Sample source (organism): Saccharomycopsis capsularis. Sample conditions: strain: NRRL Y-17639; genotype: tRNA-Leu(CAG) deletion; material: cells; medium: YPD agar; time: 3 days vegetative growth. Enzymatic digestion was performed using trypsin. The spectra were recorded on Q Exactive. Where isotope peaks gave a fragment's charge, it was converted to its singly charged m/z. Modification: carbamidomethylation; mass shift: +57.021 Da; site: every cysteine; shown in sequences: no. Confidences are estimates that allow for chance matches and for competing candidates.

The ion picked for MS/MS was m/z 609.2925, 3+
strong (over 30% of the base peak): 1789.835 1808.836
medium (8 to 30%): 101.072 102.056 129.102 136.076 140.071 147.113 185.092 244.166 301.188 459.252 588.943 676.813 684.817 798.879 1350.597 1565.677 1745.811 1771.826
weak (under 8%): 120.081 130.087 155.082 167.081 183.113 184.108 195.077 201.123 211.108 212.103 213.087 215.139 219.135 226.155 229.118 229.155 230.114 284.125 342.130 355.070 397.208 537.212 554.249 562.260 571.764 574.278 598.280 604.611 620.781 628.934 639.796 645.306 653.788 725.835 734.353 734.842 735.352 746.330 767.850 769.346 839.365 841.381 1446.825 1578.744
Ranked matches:
* QTEVNLPFITADASGPK with a calcium ion in place of two protons (+37.947 Da); the site is not settled [probable, 90%]
Source protein: Hsp70 family ATPase (DASC09_040250, A0AAV5QP65); Precursor neutral mass: 1824.856 Da
Annotation:
b12-NH3 1350.597
b15-NH3 1565.677
y1-H2O 129.102
y13++ 684.817
a1 101.072
y1 147.113
imm E 102.056
y2 244.166
y3 301.188
y15++ 798.879
y5 459.252
imm F 120.081
y15-H2O 1578.744
b2-H2O 212.103
y1-NH3 130.087
b5-H2O 554.249
b2-NH3 213.087
y7++ 342.130
y2-H2O 226.155
y14++ 734.353
y11-H2O++ 562.260
y14-NH3++ 725.835
b2 230.114